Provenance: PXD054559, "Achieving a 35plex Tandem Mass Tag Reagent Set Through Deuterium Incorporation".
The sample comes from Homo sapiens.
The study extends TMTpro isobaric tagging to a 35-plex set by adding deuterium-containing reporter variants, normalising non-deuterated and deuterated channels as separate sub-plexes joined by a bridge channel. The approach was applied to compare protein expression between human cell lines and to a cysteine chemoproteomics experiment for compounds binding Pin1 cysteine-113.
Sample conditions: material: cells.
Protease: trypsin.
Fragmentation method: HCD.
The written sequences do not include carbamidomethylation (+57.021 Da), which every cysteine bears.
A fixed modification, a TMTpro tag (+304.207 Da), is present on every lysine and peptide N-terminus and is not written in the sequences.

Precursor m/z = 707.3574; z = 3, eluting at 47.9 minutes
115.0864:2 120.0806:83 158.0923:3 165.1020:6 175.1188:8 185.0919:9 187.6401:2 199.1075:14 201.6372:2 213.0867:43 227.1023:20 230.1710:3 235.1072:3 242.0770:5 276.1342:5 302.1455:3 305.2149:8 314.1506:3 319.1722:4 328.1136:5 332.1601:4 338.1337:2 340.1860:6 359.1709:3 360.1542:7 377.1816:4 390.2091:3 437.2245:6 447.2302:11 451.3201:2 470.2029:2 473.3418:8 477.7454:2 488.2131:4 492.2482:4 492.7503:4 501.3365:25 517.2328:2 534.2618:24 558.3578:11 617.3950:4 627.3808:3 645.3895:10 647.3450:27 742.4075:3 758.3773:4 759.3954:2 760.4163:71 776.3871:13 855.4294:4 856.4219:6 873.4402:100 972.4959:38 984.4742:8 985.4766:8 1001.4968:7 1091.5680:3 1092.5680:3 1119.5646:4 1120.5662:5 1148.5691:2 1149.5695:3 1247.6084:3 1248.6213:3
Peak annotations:
m/z 175.1188: y1
m/z 319.1722: y3
m/z 390.2091: y4
m/z 447.2302: y5
m/z 534.2618: y6
m/z 647.3450: y7
m/z 776.3871: y8
m/z 873.4402: y9
m/z 437.2245: y9²⁺
m/z 1001.4968: y10
m/z 1148.5691: y11
m/z 501.3365: b2
m/z 558.3578: b3
m/z 645.3895: b4
m/z 760.4163: b5
m/z 972.4959: b7
m/z 1119.5646: b8
m/z 158.0923: y1-NH3
m/z 302.1455: y3-NH3
m/z 517.2328: y6-NH3
m/z 758.3773: y8-H2O
m/z 855.4294: y9-H2O
m/z 856.4219: y9-NH3
m/z 984.4742: y10-NH3
m/z 492.2482: y10-H2O²⁺
m/z 627.3808: b4-H2O
m/z 742.4075: b5-H2O
m/z 473.3418: a2
m/z 617.3950: a4
m/z 1091.5680: a8
m/z 185.0919: internal DP-CO
m/z 199.1075: internal PE-CO
m/z 213.0867: internal DP
m/z 227.1023: internal PE
m/z 276.1342: internal FQ
m/z 328.1136: internal DPD
m/z 340.1860: internal PEL
m/z 360.1542: internal PDF
m/z 488.2131: internal PDFQ
m/z 120.0806: immonium F
m/z 305.2149: cleaved tag
m/z 492.7503: y10-H2O²⁺ 13C
m/z 985.4766: y10-NH3 13C
m/z 1092.5680: a8 13C
m/z 1120.5662: b8 13C
Peptide call: PVGSDPDFQPELSGAGSR - very high, 99%
Chemical formula: C85[13C]7H143N23[15N]2O32
Calculated monoisotopic mass: 2119.0507 Da
Error: -0.1 ppm
Intensity explained: 92%
Cleavages seen: 14 of 17
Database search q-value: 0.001
Protein: Thioredoxin-like protein 1 (TXNL1, O43396)
Position in protein: 6-23
Taxon: Homo sapiens
Residues the ladder does not order: P1-V2, P6-D7, G16-S17